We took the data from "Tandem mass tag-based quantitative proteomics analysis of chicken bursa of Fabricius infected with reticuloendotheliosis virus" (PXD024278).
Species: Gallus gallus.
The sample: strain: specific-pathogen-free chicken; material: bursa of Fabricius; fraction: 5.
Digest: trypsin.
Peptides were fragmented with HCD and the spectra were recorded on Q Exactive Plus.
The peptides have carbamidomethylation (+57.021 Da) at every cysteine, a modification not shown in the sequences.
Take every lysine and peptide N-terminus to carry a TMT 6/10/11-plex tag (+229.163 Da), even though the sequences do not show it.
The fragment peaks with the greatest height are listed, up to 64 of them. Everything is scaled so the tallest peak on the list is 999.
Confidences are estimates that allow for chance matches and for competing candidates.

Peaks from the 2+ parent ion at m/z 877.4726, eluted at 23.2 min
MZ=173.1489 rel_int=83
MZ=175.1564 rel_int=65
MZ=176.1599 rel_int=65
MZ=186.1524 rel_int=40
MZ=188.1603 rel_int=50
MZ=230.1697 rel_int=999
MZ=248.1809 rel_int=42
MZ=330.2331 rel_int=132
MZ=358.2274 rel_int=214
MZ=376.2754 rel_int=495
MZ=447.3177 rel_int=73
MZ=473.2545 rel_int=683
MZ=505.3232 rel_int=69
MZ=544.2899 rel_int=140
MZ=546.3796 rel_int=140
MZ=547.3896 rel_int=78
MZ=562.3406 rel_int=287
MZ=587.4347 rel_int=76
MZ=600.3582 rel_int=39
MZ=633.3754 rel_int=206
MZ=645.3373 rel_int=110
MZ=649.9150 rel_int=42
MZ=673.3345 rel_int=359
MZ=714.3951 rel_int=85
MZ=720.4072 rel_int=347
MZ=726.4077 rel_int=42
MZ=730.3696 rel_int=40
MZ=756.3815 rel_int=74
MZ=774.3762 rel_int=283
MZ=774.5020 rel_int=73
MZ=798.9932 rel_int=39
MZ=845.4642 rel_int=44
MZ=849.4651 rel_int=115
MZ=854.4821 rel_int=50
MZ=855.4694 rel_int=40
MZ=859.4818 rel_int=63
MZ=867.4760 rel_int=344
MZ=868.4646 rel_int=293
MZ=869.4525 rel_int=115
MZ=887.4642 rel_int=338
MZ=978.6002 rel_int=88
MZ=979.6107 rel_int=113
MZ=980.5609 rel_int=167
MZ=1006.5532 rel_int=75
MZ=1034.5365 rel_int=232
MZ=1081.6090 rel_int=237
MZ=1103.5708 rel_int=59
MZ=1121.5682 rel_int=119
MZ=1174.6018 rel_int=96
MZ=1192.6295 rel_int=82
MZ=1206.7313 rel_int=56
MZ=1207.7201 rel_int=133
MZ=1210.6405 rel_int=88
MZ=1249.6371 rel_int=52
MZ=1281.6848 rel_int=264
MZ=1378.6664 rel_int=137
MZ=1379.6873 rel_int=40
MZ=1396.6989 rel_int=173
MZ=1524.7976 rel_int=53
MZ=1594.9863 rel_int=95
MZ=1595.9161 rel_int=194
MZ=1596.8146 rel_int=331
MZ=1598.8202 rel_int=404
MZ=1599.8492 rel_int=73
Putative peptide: QDAETLFSAGEK
Probability correct: 0.99
Not ruled out: none close
Elemental formula: C71[13C]8H126N16[15N]2O26
Intensity explained: 71%
Bonds covered: 11 of 11
From protein: Annexin (ANXA8L1, A0A8V0Z991)
Taxon: Gallus gallus
Neutral mass: 1752.931 Da
Order not fixed by the main ion series: none
Explained peaks:
230.1697,tag ion
330.2331,a1
358.2274,b1
376.2754,y1
473.2545,b2
505.3232,y2
544.2899,b3
562.3406,y3
633.3754,y4
645.3373,a4
673.3345,b4
720.4072,y5
774.3762,b5
849.4651,y6-H2O
867.4760,y6
868.4646,p-H2O++
869.4525,b6-H2O
887.4642,b6
980.5609,y7
1034.5365,b7
1081.6090,y8
1121.5682,b8
1174.6018,b9-H2O
1192.6295,y9-H2O
1210.6405,y9
1249.6371,b10
1281.6848,y10
1378.6664,b11
1379.6873,y11-NH3
1396.6989,y11